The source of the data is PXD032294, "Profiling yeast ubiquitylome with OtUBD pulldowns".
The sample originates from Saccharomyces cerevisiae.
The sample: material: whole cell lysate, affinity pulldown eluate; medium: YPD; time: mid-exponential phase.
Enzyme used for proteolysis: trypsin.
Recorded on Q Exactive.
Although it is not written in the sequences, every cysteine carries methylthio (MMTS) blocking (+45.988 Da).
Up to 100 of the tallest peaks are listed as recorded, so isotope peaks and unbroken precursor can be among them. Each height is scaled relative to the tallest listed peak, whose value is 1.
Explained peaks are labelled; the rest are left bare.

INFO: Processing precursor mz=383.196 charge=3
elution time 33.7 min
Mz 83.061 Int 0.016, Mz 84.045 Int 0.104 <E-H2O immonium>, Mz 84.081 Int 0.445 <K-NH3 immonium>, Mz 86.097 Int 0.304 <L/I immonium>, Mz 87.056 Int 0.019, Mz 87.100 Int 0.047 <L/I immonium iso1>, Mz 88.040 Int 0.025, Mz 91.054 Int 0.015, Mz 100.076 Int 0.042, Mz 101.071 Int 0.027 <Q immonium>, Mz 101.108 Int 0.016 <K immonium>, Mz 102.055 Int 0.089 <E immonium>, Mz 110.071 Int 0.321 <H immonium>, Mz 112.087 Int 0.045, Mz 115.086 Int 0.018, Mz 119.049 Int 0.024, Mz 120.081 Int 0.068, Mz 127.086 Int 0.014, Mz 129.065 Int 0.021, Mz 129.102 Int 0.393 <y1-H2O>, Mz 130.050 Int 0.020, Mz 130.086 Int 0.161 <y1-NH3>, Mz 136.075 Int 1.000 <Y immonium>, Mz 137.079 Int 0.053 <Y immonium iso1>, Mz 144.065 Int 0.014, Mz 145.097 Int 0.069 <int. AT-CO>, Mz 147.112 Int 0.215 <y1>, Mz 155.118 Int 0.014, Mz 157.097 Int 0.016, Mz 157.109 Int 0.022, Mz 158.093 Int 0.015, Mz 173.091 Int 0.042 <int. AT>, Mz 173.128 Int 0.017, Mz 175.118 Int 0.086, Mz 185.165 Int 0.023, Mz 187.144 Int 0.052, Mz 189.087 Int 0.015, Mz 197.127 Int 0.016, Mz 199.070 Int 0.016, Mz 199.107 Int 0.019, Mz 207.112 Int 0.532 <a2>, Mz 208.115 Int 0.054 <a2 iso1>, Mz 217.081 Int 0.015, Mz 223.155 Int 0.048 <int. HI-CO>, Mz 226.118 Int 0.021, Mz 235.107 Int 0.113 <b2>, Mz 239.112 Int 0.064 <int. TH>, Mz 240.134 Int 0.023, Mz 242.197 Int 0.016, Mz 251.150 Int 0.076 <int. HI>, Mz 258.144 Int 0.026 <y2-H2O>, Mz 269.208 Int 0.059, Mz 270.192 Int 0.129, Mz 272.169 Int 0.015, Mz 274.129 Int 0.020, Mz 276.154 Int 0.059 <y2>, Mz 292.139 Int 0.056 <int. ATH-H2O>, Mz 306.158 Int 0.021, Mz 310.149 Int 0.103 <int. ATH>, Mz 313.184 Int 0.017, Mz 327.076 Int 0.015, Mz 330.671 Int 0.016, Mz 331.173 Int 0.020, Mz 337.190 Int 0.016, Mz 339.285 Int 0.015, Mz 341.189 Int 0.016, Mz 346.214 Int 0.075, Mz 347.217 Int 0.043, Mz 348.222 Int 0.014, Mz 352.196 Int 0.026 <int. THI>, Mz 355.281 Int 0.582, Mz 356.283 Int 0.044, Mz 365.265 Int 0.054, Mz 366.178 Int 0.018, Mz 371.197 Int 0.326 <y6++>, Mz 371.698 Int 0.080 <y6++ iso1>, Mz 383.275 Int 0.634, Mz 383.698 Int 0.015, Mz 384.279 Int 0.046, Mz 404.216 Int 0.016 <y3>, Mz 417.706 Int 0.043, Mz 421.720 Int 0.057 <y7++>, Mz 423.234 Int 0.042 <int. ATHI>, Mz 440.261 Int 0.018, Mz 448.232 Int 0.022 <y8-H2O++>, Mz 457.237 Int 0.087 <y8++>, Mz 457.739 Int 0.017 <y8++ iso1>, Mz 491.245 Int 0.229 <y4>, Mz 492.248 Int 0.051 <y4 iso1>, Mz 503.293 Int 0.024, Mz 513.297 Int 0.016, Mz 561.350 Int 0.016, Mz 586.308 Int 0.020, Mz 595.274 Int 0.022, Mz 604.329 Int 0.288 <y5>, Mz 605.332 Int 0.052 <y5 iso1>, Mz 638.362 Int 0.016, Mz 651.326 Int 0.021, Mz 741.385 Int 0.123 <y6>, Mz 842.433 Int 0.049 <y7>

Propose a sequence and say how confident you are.
AYATHISQEK
Reliability: 0.99

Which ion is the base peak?
The signal at m/z 136.075 is annotated Y immonium: the immonium ion of tyrosine.

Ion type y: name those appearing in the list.
y1, y2, y3, y4, y5, y6, y7 and y8.

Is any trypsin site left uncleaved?
The peptide contains none.